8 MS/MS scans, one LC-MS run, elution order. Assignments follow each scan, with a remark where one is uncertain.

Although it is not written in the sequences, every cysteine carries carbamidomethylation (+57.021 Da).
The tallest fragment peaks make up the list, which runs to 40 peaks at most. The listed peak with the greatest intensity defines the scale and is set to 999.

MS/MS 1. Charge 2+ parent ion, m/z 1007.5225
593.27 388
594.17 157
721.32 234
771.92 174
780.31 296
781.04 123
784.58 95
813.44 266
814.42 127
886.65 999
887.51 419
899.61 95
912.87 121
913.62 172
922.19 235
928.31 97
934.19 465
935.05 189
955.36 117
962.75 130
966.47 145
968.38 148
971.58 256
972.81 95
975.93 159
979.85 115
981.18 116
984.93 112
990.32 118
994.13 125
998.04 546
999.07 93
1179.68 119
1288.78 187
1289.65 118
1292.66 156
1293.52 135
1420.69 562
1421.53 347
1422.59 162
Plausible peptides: none found

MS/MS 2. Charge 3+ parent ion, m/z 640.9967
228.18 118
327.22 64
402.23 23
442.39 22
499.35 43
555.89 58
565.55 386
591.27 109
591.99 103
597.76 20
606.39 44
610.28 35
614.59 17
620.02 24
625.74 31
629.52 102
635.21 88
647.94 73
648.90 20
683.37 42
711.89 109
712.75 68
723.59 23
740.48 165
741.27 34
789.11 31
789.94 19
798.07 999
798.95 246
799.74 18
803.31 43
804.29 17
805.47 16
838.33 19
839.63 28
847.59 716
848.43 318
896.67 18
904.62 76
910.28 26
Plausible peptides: no confident match

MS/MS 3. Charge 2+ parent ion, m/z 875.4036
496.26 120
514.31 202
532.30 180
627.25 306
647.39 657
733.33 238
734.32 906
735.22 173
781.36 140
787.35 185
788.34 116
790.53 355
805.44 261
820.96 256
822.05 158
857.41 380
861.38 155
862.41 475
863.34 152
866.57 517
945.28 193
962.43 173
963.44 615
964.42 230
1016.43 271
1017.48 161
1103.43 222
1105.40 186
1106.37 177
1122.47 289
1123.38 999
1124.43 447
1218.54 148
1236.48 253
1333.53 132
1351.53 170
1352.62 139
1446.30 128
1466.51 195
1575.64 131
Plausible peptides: not identified

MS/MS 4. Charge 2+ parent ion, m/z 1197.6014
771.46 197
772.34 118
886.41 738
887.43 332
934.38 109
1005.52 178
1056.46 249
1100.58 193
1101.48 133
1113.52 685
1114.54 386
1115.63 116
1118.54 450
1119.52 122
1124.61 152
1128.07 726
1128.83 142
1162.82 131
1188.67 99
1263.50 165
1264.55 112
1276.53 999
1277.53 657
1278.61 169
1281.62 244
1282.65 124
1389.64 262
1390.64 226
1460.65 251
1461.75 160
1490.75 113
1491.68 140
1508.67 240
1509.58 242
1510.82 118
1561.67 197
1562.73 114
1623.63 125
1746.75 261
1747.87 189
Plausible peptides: no confident match

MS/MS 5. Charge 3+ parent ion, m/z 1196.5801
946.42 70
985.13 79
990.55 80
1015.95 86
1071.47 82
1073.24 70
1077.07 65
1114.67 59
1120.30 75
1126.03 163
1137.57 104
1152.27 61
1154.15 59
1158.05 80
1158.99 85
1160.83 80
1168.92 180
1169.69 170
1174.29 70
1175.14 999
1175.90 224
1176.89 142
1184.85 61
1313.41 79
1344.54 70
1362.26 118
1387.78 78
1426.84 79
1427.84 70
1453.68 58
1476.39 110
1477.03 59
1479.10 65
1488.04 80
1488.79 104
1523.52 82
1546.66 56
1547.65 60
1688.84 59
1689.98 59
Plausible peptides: unidentified

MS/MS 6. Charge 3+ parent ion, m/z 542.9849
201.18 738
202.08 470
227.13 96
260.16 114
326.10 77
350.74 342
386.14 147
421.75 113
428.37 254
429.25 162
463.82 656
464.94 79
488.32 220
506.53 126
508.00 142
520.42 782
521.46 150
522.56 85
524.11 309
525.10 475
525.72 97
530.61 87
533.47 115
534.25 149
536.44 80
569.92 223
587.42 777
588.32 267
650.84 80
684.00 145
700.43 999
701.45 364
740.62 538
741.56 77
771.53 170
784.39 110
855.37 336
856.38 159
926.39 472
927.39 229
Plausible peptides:
  ILVVDDEAAIVDLIK as its M+1 isotope [probable, 90%]
Modifications: none
Annotated peaks:
201.18 738 ?
202.08 470 ?
227.13 96 b2
260.16 114 y2
326.10 77 b3
350.74 342 y6++
386.14 147 y7++
421.75 113 y8++
428.37 254 b8++
429.25 162 ?
463.82 656 b9++
464.94 79 ?
488.32 220 y4
506.53 126 ?
508.00 142 ?
520.42 782 b10++
521.46 150 ?
522.56 85 ?
524.11 309 ?
525.10 475 ?
525.72 97 ?
530.61 87 ?
533.47 115 ?
534.25 149 ?
536.44 80 ?
569.92 223 b11++
587.42 777 y5
588.32 267 y5 M+1
650.84 80 y12++
684.00 145 b13++
700.43 999 y6
701.45 364 y6 M+1
740.62 538 b14++
741.56 77 ?
771.53 170 y7
784.39 110 b7
855.37 336 b8
856.38 159 b8 M+1
926.39 472 b9
927.39 229 b9 M+1

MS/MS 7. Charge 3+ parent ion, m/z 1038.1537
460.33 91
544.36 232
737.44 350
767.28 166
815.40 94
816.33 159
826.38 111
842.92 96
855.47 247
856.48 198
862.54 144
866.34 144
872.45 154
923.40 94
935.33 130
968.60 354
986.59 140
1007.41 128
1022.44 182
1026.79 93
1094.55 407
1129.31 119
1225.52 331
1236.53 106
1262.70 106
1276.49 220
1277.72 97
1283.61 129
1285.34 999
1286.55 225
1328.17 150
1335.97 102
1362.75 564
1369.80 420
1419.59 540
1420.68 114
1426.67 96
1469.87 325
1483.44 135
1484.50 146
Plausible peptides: unidentified

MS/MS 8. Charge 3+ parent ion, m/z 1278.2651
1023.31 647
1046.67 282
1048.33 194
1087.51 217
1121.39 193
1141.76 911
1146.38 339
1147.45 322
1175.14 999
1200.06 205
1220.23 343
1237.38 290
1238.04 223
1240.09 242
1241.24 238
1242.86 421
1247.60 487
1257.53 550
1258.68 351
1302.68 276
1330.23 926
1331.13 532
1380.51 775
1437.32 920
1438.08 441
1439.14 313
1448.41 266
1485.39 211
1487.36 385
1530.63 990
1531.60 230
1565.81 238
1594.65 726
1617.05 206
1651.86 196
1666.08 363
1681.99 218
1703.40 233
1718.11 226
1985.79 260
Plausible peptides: not identified

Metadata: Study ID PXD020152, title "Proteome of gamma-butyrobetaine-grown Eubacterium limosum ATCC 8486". The sample is from Eubacterium limosum. Experimental condition: strain: ATCC 8486; genome: CP019962.1; material: cells; treatment: gamma-butyrobetaine as growth substrate; dose: 50 mM; medium: defined anaerobic low salt medium. Protein cleavage by trypsin. The instrument in this experiment was Orbitrap Fusion. Fragment m/z values are accurate only to about 0.5.